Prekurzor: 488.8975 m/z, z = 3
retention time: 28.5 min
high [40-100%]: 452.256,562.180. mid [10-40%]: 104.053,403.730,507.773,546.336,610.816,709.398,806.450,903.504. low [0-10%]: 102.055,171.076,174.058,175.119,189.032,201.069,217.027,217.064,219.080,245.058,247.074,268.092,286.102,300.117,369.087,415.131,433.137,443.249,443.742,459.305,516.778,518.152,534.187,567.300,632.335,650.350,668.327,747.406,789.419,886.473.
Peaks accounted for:
y1	175.119
y9^2	567.300
y10^2	610.816
y11^2	668.327
y7-NH3	886.473
y7-H2O^2	443.249
a1	102.055
Peptide: EDSTEAVEC[Carbamidomethyl]LRR
P(correct): 90%
PTMs: carbamidomethylation on C9 | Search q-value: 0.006 | Residues whose order the peaks leave open: T4-R11

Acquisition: This one is from Sus scrofa domesticus. The enzyme used for digestion was trypsin. Data were collected with HCD fragmentation on Q Exactive HF.